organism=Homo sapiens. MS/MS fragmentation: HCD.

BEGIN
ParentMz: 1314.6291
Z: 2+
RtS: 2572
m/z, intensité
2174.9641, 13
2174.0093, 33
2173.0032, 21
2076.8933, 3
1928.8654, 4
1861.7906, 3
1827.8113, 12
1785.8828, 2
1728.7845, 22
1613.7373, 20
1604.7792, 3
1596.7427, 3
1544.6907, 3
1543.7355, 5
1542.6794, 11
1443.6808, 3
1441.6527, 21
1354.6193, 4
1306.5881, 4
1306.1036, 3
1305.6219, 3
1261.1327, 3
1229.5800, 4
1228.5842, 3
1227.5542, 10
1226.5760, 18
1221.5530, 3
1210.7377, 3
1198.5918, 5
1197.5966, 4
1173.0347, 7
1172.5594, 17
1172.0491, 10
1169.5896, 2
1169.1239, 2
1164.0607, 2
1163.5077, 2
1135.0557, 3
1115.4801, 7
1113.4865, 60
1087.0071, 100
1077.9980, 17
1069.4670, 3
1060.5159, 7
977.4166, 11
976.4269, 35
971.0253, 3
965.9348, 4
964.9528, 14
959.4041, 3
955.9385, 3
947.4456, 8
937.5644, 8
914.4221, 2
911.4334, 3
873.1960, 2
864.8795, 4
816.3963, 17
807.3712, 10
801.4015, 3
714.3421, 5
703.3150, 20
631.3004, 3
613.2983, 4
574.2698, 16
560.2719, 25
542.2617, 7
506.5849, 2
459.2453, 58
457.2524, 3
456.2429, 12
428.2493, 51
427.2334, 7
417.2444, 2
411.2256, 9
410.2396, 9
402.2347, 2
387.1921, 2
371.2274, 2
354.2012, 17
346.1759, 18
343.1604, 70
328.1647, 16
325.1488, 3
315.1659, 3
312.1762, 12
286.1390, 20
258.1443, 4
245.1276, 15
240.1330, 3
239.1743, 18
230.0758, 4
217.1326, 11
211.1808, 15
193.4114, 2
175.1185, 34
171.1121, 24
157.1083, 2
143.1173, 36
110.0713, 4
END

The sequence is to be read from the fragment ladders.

The precursor at m/z 1314.6291 with charge 2+ has a neutral mass of 2627.244 Da.

Starting from water plus a proton (19.018), the y series reads from the C-terminus:
y1 175.1185: +156.1007 = R
y2 312.1762: +137.0577 = H
y3 459.2453: +147.0691 = F
y4 574.2698: +115.0245 = D
y5 703.3150: +129.0452 = E
y6 816.3963: +113.0813 = L/I
y7 976.4269: +160.0306 = C(+57.02)
y8 1113.4865: +137.0596 = H
y9 1226.5760: +113.0895 = L/I
y10 1354.6193: +128.0433 = Q
y11 1441.6527: +87.0334 = S
y13 1613.7373: +172.0846 = a mass that would fit A + T
y? 1928.8654: +315.1281 = a mass that would fit E + W
y? 2173.0032: +244.1378 = a mass that would fit F + P, or L/I + M
Interval from the last y ion to the full peptide (MH+): 455.25 = an unread stretch

Beginning at a proton (1.007), read the b ions from the N-terminus:
b2 171.1121: +170.1048 = a mass that would fit A + V, or G + L/I
b3 286.1390: +115.0269 = D
b4 343.1604: +57.0214 = G
b5 456.2429: +113.0825 = L/I
b? 801.4015: +345.1586 = an unread stretch

b 801.4015 plus y 1928.8654 differs from the neutral mass plus two protons by 101.01 = T
b 801.4015 plus y 1613.7373 differs from the neutral mass plus two protons by 214.12 = a mass that would fit L/I + T

Together the steps give [170.1048]DGL[244.1378]T[214.12][172.0846]SQLHC(cam)LEDFHR, with each open stretch written as its mass. L = Leu or Ile.

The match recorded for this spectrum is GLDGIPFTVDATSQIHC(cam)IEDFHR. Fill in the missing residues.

170.1048: GL, 170.106 by calculation
244.1378: PF, 244.121 by calculation
214.12: VD, 214.095 by calculation
172.0846: AT, 172.085 by calculation
The peptide's calculated mass is 2627.244 Da.

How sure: near certain
Assigned peaks:
| m/z | ion |
|---|---|
| 110.0713 | imm H |
| 143.1173 | a2 |
| 157.1083 | y1-H2O |
| 171.1121 | b2 |
| 175.1185 | y1 |
| 217.1326 | int. PF-CO |
| 245.1276 | int. PF |
| 258.1443 | a3 |
| 286.1390 | b3 |
| 312.1762 | y2 |
| 315.1659 | a4 |
| 325.1488 | b4-H2O |
| 328.1647 | int. PFT-H2O |
| 343.1604 | b4 |
| 346.1759 | int. PFT |
| 428.2493 | a5 |
| 456.2429 | b5 |
| 459.2453 | y3 |
| 560.2719 | int. PFTVD |
| 574.2698 | y4 |
| 703.3150 | y5 |
| 801.4015 | b8 |
| 807.3712 | y13^2+ |
| 816.3963 | y6 |
| 864.8795 | y14^2+ |
| 914.4221 | y15^2+ |
| 955.9385 | y16-H2O^2+ |
| 959.4041 | y7-NH3 |
| 964.9528 | y16^2+ |
| 976.4269 | y7 |
| 1077.9980 | y18-H2O^2+ |
| 1087.0071 | y18^2+ |
| 1113.4865 | y8 |
| 1169.5896 | b12-H2O |
| 1172.0491 | y20^2+ |
| 1172.5594 | y20^2+ M+1 |
| 1226.5760 | y9 |
| 1227.5542 | b22^2+ |
| 1229.5800 | y21^2+ |
| 1305.6219 | parent-H2O^2+ |
| 1306.1036 | parent-NH3^2+ |
| 1354.6193 | y10 |
| 1441.6527 | y11 |
| 1596.7427 | y13-NH3 |
| 1613.7373 | y13 |
| 1728.7845 | y14 |
| 1827.8113 | y15 |
| 1928.8654 | y16 |
| 2173.0032 | y18 |
| 2174.0093 | y18 M+1 |